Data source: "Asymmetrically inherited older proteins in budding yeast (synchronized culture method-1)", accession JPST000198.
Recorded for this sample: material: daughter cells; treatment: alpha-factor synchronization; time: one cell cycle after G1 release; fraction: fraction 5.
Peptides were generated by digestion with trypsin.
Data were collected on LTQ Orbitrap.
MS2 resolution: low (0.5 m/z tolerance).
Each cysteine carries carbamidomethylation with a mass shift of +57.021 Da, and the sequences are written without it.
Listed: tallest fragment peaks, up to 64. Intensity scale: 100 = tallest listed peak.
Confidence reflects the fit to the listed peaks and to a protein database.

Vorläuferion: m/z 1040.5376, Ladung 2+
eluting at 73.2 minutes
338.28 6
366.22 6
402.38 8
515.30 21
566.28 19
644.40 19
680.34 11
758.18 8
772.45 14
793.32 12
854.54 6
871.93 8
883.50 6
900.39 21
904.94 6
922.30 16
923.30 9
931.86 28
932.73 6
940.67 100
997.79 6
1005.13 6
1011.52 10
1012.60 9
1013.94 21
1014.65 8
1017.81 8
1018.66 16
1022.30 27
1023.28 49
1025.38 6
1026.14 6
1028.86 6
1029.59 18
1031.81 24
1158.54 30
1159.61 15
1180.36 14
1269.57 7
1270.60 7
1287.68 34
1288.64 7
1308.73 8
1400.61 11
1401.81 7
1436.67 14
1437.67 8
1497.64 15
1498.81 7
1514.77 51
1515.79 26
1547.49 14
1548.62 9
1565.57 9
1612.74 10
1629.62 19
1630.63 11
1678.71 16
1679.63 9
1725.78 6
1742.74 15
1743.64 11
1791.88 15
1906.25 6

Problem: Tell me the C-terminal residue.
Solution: Arginine [R].

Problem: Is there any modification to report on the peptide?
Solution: No, none to report.

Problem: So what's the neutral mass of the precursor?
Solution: 2079.061 Da; that is (m/z − 1.00728) times 2.

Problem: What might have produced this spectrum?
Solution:
- SLHLDNLEEEQKEIINR [secure]

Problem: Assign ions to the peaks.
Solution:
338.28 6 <b3>
366.22 6 <n/a>
402.38 8 <y3>
515.30 21 <y4>
566.28 19 <b5>
644.40 19 <y5>
680.34 11 <b6>
758.18 8 <n/a>
772.45 14 <y6>
793.32 12 <b7>
854.54 6 <n/a>
871.93 8 <y14++>
883.50 6 <y7-NH3>
900.39 21 <y7>
904.94 6 <n/a>
922.30 16 <b8>
923.30 9 <b8 M+1>
931.86 28 <n/a>
932.73 6 <n/a>
940.67 100 <y15++>
997.79 6 <n/a>
1005.13 6 <n/a>
1011.52 10 <y8-H2O>
1012.60 9 <n/a>
1013.94 21 <n/a>
1014.65 8 <n/a>
1017.81 8 <n/a>
1018.66 16 <n/a>
1022.30 27 <n/a>
1023.28 49 <n/a>
1025.38 6 <n/a>
1026.14 6 <n/a>
1028.86 6 <n/a>
1029.59 18 <y8>
1031.81 24 <precursor-H2O++>
1158.54 30 <y9>
1159.61 15 <y9 M+1>
1180.36 14 <n/a>
1269.57 7 <y10-H2O>
1270.60 7 <n/a>
1287.68 34 <y10>
1288.64 7 <y10 M+1>
1308.73 8 <n/a>
1400.61 11 <y11>
1401.81 7 <n/a>
1436.67 14 <b12>
1437.67 8 <b12 M+1>
1497.64 15 <y12-NH3>
1498.81 7 <y12-NH3 M+1>
1514.77 51 <y12>
1515.79 26 <y12 M+1>
1547.49 14 <n/a>
1548.62 9 <n/a>
1565.57 9 <b13>
1612.74 10 <y13-NH3>
1629.62 19 <n/a>
1630.63 11 <n/a>
1678.71 16 <b14>
1679.63 9 <b14 M+1>
1725.78 6 <y14-NH3>
1742.74 15 <y14>
1743.64 11 <y14 M+1>
1791.88 15 <b15>
1906.25 6 <n/a>

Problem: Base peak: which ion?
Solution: At m/z 940.67 the ion is y15++, which denotes the last 15 residues (HLDNLEEEQKEIINR), charge 2+.

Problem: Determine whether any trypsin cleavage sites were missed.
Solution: Missed cleavages: 1; C-terminal to K12.

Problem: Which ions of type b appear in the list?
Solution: b3, b5, b6, b7, b8, b12, b13, b14 and b15.

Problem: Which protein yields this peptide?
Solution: Putative aryl-alcohol dehydrogenase AAD16 (AAD16, Q02895), residues 259 to 275.